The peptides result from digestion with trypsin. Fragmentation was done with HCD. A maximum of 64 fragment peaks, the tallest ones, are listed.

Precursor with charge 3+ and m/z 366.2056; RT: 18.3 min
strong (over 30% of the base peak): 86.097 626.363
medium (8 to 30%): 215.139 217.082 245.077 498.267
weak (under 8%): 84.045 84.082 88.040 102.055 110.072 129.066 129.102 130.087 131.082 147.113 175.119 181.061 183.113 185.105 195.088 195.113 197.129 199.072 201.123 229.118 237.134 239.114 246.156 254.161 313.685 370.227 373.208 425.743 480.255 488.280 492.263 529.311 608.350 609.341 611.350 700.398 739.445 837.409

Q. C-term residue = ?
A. Lysine (K)

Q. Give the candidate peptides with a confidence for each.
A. IDEIPRPEK - 0.99

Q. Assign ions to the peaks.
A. 86.097 is immonium L/I; 626.363 is y5; 245.077 is internal-DE; 217.082 is internal-DE-CO; 254.161 is internal-PR; 84.082 is immonium K-NH3; 739.445 is y6; 313.685 is y5²⁺; 130.087 is y1-NH3; 147.113 is y1; 102.055 is immonium E; 373.208 is y3; 84.045 is immonium E-H2O; 129.102 is y1-H2O; 370.227 is y6²⁺; 201.123 is a2; 609.341 is y5-NH3; 480.255 is internal-PRPE; 88.040 is immonium D; 229.118 is b2; 492.263 is y8²⁺; 608.350 is y5-H2O; 425.743 is y7-H2O²⁺; 529.311 is y4

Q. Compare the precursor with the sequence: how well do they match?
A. Theoretical m/z 366.2048; mass error +2.3 ppm.

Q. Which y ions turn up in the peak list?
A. y1, y3, y4, y5, y6 and y8.